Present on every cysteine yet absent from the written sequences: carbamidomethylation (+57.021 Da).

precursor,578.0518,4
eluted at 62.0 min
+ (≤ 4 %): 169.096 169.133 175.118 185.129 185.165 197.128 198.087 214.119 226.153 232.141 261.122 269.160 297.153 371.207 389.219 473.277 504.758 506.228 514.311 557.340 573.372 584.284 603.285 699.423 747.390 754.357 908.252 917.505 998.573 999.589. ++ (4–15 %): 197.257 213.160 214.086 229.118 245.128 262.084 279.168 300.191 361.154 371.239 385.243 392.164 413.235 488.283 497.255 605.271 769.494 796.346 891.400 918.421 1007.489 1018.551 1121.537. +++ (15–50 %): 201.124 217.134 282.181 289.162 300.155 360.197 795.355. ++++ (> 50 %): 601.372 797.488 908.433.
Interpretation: KPYVLPVPFM(+15.99)NVLN(-17.03)GGSHAGGR (0.70); none of these (0.30)
Measured neutral mass: 2308.178 Da
Peak labels:
175.118,y1 +R
232.141,y2 +G
289.162,y3 +G
360.197,y4 +A
497.255,y5 +H
584.284,y6 +S
795.355,y9 +N(-17.03)GG
908.433,y10 +L
1007.489,y11 +V
1121.537,y12 +N
226.153,b2 +KP
389.219,b3 +Y
488.283,b4 +V
601.372,b5 +L
797.488,b7 +PV
891.400,y10-NH3
371.207,b3-H2O
573.372,a5
769.494,a7
169.133,int PV-CO
185.165,int VL-CO
197.128,int PV
213.160,int VL
214.119,int NV
217.134,int PF-CO
245.128,int PF
261.122,int PY
262.084,int M(+15.99)N
361.154,int M(+15.99)NV
392.164,int PFM(+15.99)
473.277,int PYVL
605.271,int PFM(+15.99)NV

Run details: Species: Sordaria macrospora. The sample: strain: R19027 (wild type); genotype: wild type; genome: PRJNA391581; material: mycelium; time: 7 days; medium: BMM liquid medium; method: trypsin digestion, pH 8. The digestion used trypsin.